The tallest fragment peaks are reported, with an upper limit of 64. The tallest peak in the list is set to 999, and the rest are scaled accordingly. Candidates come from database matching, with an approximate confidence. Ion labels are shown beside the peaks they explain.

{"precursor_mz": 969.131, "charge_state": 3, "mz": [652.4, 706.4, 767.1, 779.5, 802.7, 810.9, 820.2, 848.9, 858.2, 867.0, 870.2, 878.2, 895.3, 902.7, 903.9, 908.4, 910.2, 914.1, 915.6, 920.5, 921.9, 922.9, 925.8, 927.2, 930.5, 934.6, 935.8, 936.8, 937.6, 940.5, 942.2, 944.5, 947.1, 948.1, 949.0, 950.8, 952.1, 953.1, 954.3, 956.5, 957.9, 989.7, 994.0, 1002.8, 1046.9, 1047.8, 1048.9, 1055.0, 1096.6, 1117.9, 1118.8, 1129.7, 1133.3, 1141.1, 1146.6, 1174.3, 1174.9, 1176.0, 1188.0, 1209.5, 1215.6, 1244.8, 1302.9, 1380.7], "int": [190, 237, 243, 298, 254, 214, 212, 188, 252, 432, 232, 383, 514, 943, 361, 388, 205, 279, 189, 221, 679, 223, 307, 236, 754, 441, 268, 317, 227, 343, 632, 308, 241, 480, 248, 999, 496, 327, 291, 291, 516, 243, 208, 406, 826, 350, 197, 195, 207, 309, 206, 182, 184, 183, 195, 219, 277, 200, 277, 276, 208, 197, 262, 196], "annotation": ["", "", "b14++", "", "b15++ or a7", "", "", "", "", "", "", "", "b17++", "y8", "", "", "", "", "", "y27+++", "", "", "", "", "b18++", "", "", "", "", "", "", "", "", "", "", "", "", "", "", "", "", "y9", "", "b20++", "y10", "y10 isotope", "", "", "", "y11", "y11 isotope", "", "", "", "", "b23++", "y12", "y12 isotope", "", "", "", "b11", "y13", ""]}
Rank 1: M[Oxidation]VALFDHEEVGSNSAQGAGSPVM[Oxidation]LDALK (confidence 90%)
Elemental formula: C123H197N33O44S2
Bond coverage: 10 of 27
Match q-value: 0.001
Observed mass: 2904.371 Da
Stretches of unproven order: V2-G11, S12-S14, P21-M23, L24-K28

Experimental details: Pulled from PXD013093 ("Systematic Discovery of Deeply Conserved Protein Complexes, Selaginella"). The sample is from Selaginella moellendorffii. Conditions of this sample: run type: fraction series; material: green tissue; extract: native protein extract, size exclusion chromatography; fraction: SEC fraction 12. Protease used: trypsin. Instrument | Orbitrap Fusion Lumos. Expect fragment mass errors of up to 0.5 m/z.